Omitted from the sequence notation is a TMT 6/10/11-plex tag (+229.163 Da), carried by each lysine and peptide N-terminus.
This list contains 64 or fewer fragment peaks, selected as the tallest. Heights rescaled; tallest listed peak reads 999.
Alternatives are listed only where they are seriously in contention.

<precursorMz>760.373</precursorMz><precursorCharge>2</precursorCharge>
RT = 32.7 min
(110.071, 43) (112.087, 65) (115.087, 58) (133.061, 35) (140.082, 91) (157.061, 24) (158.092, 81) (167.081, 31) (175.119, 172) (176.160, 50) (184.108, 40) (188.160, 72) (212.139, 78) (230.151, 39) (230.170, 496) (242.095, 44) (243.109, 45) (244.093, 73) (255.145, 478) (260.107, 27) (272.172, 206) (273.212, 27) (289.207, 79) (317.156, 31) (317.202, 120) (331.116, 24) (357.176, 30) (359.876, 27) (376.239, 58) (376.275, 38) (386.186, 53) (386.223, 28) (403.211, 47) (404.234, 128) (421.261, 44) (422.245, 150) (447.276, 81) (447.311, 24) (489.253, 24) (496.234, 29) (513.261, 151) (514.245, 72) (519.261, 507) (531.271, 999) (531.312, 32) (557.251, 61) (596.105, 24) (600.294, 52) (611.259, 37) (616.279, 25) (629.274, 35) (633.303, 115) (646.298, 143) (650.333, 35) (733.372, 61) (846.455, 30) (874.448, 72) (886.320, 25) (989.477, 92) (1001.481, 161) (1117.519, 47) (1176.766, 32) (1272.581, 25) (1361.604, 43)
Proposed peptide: SSN(deam)NQLDQMPR
Confidence in the match: 99%
Other possibilities: none in contention
Modified residues: deamidation on N3
Calculated monoisotopic mass: 1518.7299 Da
Bond coverage: 9 of 10
Measured neutral mass: 1518.731 Da
Labelled peaks: 112.087 immonium R-NH3; 158.092 y1-NH3; 175.119 y1; 230.170 whole tag; 243.109 int(NQ); 244.093 int(DQ); 255.145 y2-NH3; 260.107 int(QM); 272.172 y2; 289.207 a1; 317.202 b1; 357.176 int(QLD); 376.239 a2; 386.186 y3-NH3; 386.223 b2-H2O; 403.211 y3; 404.234 b2; 513.261 y4-H2O; 514.245 y4-NH3; 519.261 b3; 531.271 y4; 616.279 b4-NH3; 629.274 y5-NH3; 633.303 b4; 646.298 y5; 846.455 a6; 874.448 b6; 989.477 b7; 1001.481 y8

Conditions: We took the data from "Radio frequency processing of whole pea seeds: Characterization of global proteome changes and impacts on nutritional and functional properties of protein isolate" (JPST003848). Species of origin: Lathyrus oleraceus subsp. oleraceus. The proteins underwent trypsin digestion. Fragmentation: HCD; instrument: Q Exactive.